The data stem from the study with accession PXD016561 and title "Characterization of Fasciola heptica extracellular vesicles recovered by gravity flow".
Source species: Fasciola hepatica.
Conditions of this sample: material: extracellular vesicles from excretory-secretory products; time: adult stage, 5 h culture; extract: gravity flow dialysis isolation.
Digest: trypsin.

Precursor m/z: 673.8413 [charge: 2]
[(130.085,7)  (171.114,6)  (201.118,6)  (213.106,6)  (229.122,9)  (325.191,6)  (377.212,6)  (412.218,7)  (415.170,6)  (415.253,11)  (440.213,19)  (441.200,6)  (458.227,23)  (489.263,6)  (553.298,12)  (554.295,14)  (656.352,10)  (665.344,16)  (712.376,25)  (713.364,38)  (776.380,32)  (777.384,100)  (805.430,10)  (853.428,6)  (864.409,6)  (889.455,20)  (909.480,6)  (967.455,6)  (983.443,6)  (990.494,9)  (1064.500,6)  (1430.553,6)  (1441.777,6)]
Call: DLQTLPANATM(+15.99)R
Match confidence: 90%
Modified residues: oxidation on M11
Molecular formula: C55H95N17O20S
Precursor error: +1.5 ppm
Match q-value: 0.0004
Protein match: Receptor Mediated Endocytosis family member (D915_004572, A0A2H1CDS8)
Location: 275-286
Protein's organism: Fasciola hepatica
Neutral mass: 1345.668 Da
Order not shown by the fragments: D1-L2, P6-N8, A9-R12
Assignments:
ion	m/z
b2	229.122
b4-H2O	440.213
b4-NH3	441.200
b4	458.227
b5-H2O	553.298
y7-CH4SO	712.376
y7	776.380
b8	853.428
y8	889.455
y9	990.494